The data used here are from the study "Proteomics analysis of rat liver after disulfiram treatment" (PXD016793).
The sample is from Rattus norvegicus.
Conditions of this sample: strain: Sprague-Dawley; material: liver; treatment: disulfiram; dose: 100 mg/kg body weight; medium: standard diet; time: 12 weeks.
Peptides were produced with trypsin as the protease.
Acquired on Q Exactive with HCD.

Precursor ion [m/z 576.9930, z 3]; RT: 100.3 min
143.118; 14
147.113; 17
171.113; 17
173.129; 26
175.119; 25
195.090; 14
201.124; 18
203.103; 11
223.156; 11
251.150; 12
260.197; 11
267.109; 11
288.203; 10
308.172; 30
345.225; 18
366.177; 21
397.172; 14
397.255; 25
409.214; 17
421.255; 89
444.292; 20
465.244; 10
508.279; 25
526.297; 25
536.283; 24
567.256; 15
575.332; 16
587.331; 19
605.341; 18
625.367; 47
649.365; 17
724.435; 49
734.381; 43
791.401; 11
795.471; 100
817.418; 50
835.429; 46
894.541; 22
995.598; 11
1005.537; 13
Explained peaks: y1 +K = 147.11, y2 +I = 260.20, y3 +H = 397.26, y4 +E = 526.30, y5 +V = 625.37, y6 +V = 724.44, y7 +A = 795.47, y8 +V = 894.54, b2 +HG = 195.09, b3 +L = 308.17, b4 +L = 421.26, b6 +PS = 605.34, b7 +E = 734.38, b8 +T = 835.43, b10 +VA = 1005.54, b6-H2O = 587.33, b8-H2O = 817.42, b8-H2O 2+ = 409.21, int. GL-CO = 143.12, int. GL = 171.11, int. TV-CO = 173.13, int. TV = 201.12, int. HI-CO = 223.16, int. HI = 251.15, int. EH = 267.11, int. VEH = 366.18, int. VVEH = 465.24
ID: HGLLPSETVAVVEHIK
Confidence: almost certain
Mods: none | Chemical formula: C78H129N21O23 | Matched intensity: 78% | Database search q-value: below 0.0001 | Source protein: Pyridoxal phosphate homeostasis protein (Plpbp, A0ABK0LN13) | Organism: Rattus norvegicus | Residues whose order the peaks leave open: H1-G2, P5-S6